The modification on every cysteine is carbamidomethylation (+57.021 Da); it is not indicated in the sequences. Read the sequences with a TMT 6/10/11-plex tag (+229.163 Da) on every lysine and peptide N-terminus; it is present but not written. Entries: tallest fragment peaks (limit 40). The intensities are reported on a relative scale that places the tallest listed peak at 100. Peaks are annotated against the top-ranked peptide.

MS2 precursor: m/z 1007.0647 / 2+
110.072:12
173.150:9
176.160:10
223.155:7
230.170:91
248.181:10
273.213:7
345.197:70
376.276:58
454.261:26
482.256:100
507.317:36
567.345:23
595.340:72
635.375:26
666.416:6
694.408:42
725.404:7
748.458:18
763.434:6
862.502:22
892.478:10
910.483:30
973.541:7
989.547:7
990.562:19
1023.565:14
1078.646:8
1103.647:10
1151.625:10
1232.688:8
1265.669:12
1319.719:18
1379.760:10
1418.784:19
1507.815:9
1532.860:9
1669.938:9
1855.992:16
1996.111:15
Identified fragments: 110.072 immonium H, 230.170 whole tag, 345.197 b1, 376.276 y1, 454.261 a2, 482.256 b2, 507.317 y2, 567.345 a3, 595.340 b3, 635.375 y3, 666.416 a4, 694.408 b4, 748.458 y4, 763.434 b5-H2O, 862.502 y5, 892.478 b6-H2O, 910.483 b6, 973.541 y6-NH3, 990.562 y6, 1023.565 b7, 1103.647 y7, 1151.625 b8, 1232.688 y8, 1265.669 b9, 1319.719 y9, 1418.784 y10
What it could be:
  DHIVSEIQNLQMK - very high
Mods: only the fixed ones
Theoretical neutral mass: 2012.1130 Da
Mass error: +0.9 ppm
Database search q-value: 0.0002
Measured neutral mass: 2012.115 Da
Residues the ladder does not order: none

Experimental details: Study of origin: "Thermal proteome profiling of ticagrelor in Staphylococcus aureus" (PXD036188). The specimen is from Staphylococcus aureus. Experimental condition: tmt mix: ticagrelor doses and temperatures (2D thermal proteome profiling). Peptides were produced with trypsin as the protease. Data were collected on Q Exactive.